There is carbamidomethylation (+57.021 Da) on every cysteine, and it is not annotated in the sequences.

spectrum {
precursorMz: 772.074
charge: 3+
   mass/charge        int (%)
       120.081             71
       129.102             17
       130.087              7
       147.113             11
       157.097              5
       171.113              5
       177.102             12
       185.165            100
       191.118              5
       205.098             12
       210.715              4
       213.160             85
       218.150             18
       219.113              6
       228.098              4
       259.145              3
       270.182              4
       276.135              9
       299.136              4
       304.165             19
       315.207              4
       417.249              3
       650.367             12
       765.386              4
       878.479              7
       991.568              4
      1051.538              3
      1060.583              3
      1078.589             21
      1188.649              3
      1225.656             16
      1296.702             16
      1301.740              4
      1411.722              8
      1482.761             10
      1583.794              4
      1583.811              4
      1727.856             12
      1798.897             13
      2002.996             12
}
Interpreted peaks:
- 147.113: y1 +K
- 218.150: y2 +A
- 650.367: y5 +RFE
- 765.386: y6 +D
- 878.479: y7 +L
- 991.568: y8 +L
- 1078.589: y9 +S
- 1225.656: y10 +F
- 1296.702: y11 +A
- 1411.722: y12 +D
- 1482.761: y13 +A
- 1583.811: y14 +T
- 1727.856: y16 +GS
- 1798.897: y17 +A
- 2002.996: y19 +GF
- 1051.538: y20++ +V
- 213.160: b2 +VL
- 129.102: y1-H2O
- 130.087: y1-NH3
- 1060.583: y9-H2O
- 185.165: a2
- 157.097: int(VG)
- 177.102: int(GF-CO)
- 191.118: int(FA-CO)
- 205.098: int(GF)
- 219.113: int(FA)
- 270.182: int(LVG)
- 276.135: int(GFA)
- 304.165: int(VGF)
- 417.249: int(LVGF)
- 120.081: imm. F
Proposed peptide: VLVGFAGSTADAFSLLDRFEAK (confidence 99%)
Share of listed intensity explained: 94%
Source protein: ATP-dependent protease subunit HslV (hslV, Q0KF70)
Species: Cupriavidus necator
Residues the ladder does not order: V1-L2, G4-F5, G7-S8, R18-E20

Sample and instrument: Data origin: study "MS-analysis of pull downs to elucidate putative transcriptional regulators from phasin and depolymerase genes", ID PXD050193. The material is from Cupriavidus necator H16. Sample details: strain: Re2058/pCB113 (derived from H16); material: promoter pull-down eluate from crude protein extract; medium: mineral salts medium with canola oil and urea; treatment: promoter DNA pull-down. The proteins were cleaved with trypsin. The instrument in this experiment was Q Exactive HF. Multiply charged fragments may be listed at their singly charged m/z, since the data were charge-deconvoluted.